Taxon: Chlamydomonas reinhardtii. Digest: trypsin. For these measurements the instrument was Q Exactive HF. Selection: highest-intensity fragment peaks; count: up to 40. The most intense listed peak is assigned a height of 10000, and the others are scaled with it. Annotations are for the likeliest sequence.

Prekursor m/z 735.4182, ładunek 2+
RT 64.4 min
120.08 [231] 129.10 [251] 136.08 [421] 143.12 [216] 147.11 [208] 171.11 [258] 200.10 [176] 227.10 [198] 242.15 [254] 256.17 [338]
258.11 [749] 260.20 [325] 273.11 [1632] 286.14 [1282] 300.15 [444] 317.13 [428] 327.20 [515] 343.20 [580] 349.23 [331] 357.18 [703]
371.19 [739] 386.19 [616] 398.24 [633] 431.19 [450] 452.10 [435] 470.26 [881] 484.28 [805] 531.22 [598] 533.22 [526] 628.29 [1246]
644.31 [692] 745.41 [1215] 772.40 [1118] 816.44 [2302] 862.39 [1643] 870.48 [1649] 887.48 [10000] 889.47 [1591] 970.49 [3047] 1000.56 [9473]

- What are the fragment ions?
  m/z 147.11: y1 +K
m/z 260.20: y2 +L
m/z 745.41: y6
m/z 816.44: y7 +A
m/z 887.48: y8 +A
m/z 1000.56: y9 +L
m/z 171.11: b2 +VA
m/z 286.14: b3 +D
m/z 357.18: b4 +A
m/z 470.26: b5 +L
m/z 129.10: y1-H2O
m/z 143.12: a2
m/z 200.10: internal AQ
m/z 256.17: internal LAA
m/z 258.11: internal QE
m/z 300.15: internal DAL
m/z 371.19: internal ADAL

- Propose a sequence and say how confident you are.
  VADALLAAQEDILK
Confidence: 90%
Next best: none in contention

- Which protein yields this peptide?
  glutamate-5-semialdehyde dehydrogenase (CHLRE_03g146527v5, A0A2K3DVH9), residues 242 to 255.

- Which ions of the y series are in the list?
  y1, y2, y6, y7, y8 and y9.

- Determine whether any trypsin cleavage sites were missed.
  No, none.

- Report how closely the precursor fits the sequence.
  The error is +5.5 ppm, given a calculated m/z of 735.4141.